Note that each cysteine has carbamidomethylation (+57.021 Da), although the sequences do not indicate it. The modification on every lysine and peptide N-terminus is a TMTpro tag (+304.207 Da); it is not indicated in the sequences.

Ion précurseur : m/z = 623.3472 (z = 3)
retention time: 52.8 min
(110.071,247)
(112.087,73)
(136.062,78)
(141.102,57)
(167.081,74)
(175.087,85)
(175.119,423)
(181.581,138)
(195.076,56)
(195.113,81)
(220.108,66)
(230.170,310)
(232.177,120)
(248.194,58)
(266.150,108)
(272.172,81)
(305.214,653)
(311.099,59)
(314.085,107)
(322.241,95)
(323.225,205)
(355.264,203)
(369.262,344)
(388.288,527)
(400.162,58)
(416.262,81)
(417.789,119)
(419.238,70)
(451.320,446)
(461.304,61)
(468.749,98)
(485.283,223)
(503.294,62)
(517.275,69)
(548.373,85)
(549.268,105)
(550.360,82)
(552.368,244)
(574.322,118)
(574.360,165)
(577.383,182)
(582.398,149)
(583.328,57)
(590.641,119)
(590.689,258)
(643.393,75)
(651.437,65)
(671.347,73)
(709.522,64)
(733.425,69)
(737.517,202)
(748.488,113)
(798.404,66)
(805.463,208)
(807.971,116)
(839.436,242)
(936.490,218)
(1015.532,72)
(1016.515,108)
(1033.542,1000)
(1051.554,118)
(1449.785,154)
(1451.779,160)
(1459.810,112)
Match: KPPPAADS[Phospho]LQR 99%
Modified residues: phosphorylation on S8; Calculated mass: 1867.0214 Da; Explained intensity: 44%; Bond coverage: 6 of 10; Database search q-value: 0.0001; Protein match: Teneurin-1 (TENM1, Q9UKZ4); Location: 208-218; Observed mass: 1867.020 Da; Stretches of unproven order: P3-A5, A6-D7, L9-Q10
Peaks accounted for:
112.087  imm. R-NH3
175.119  y1
266.150  int(PPA)
305.214  cleaved tag
369.262  b1^2+
416.262  y3
417.789  b2^2+
468.749  y9-H3PO4^2+
485.283  y4-H3PO4
517.275  y10-H3PO4^2+
549.268  int(PPPAAD)
550.360  b5^2+
590.689  p-H3PO4^3+
643.393  b7^2+
671.347  y6-H3PO4
709.522  a1
737.517  b1
839.436  y8-H3PO4
936.490  y9-H3PO4
1033.542  y10-H3PO4

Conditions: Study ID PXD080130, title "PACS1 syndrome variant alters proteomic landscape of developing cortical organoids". Sample species: Homo sapiens. Recorded for this sample: material: cortical organoids. Proteins were digested with trypsin. Acquired on Orbitrap Fusion Lumos with HCD.